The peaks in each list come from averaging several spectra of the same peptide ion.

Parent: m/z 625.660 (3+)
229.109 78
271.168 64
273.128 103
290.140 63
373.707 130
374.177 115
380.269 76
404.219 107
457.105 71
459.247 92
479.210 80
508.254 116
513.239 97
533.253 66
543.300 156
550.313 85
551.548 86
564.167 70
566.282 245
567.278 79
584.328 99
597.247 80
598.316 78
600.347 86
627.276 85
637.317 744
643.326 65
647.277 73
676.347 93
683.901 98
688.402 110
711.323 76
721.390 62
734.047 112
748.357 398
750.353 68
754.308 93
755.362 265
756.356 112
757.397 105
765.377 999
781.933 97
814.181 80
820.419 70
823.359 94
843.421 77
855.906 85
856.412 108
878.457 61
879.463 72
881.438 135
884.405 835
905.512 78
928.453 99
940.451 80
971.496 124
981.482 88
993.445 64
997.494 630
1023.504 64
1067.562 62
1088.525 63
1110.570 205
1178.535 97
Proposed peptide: FIDHLEEILQAYIDR 0.99
PTMs: none
Labelled peaks: 290.14 (y2), 513.24 (b4), 566.28 (y4), 567.28 (y4 isotope), 637.32 (y5), 748.36 (y6-17), 755.36 (b6), 756.36 (b6 isotope), 765.38 (y6), 855.91 (y14-17^2+), 856.41 (a7), 878.46 (y7), 884.41 (b7), 997.49 (b8), 1110.57 (b9)

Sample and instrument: Organism: Zea mays. Ion dissociation was performed by CID.